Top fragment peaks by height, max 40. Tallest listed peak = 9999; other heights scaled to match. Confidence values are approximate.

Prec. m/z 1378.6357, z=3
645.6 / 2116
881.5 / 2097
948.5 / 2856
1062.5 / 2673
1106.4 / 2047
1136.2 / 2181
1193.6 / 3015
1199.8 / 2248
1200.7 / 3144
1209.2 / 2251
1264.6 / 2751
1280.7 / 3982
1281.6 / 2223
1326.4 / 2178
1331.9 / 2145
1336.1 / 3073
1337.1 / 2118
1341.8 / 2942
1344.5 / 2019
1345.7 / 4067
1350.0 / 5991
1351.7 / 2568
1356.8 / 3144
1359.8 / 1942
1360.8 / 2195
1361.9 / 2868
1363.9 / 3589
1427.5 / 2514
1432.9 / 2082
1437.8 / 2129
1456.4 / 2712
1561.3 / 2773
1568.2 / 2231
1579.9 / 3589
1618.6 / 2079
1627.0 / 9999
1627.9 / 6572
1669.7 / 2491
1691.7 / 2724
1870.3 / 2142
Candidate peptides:
- MYTDIQEPMLNAAQEQFGGN(+0.98)PFASLVSSSSSAEGTQPSR, about even
- MYTDIQEPMLNAAQEQFGGNPFASLVSSSSSAEGTQPSR picked at isotope +1, less likely
A deamidated peptide is hard to tell from a heavier isotope of the unmodified one.
Precursor neutral mass: 4132.885 Da
Ions assigned (first sequence):
645.6,y6
881.5,b7
1062.5,y22(2+)
1106.4,y11
1136.2,y23(2+)
1193.6,y12
1264.6,y25(2+)
1280.7,y13
1281.6,y13+i
1363.9,y27(2+)
1427.5,b26(2+)
1579.9,y16
1618.6,y32-18(2+)
1627.0,y32(2+)
1691.7,y33(2+)
1870.3,y36(2+)

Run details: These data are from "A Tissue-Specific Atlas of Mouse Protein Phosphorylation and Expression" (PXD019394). Source species: Mus musculus. Recorded for this sample: run type: fraction series; material: brain; extract: whole proteome, in-gel tryptic digest; fraction: 7. Digestion was done with trypsin. Fragment spectra were generated by CID and measured on LTQ Orbitrap. The fragment scans are low resolution (about ±0.5 m/z).